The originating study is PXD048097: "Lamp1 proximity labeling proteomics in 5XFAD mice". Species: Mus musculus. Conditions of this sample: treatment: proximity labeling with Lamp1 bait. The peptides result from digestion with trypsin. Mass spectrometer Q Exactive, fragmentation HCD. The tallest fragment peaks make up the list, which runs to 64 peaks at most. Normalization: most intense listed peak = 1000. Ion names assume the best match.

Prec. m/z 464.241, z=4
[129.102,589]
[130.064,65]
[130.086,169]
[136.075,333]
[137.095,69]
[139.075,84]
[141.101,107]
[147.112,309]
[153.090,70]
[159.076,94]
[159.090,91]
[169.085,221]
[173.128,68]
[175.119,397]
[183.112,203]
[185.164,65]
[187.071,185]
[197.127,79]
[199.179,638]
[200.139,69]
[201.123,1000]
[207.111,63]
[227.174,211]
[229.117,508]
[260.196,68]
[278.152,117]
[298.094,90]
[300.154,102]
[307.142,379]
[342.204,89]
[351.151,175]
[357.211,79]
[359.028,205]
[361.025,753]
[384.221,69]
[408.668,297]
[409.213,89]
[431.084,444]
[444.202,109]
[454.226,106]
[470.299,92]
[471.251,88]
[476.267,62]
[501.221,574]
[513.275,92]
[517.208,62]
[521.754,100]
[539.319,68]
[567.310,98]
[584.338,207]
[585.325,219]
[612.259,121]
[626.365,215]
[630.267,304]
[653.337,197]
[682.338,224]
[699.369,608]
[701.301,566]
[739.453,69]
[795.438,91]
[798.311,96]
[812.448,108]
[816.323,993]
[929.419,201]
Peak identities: 147.112: y1 +K | 307.142: y2 +C(cam) | 444.202: y3 +H | 501.221: y4 +G | 630.267: y5 +E | 701.301: y6 +A | 351.151: y6++ | 816.323: y7 +D | 408.668: y7++ | 929.419: y8 +L | 521.754: y9++ +L | 229.117: b2 +DL | 357.211: b3 +K | 470.299: b4 +L | 585.325: b5 +D | 699.369: b6 +N | 812.448: b7 +I | 129.102: y1-H2O | 130.086: y1-NH3 | 612.259: y5-H2O | 798.311: y7-H2O | 567.310: b5-H2O | 682.338: b6-NH3 | 201.123: a2 | 159.076: int DA-CO | 187.071: int DA | 199.179: int IL-CO | 227.174: int IL | 298.094: int HC(cam) | 300.154: int LDA | 342.204: int LLD
Peptide: DLKLDNILLDAEGHC(cam)K
Confidence: firm
Close rivals: -
Chemical formula: C79H132N22O27S
Monoisotopic mass: 1852.9353 Da
Explained intensity: 65%
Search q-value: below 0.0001
From protein: Protein kinase C epsilon type (Prkce, P16054)
Species: Mus musculus
Order not fixed by the main ion series: D1-L2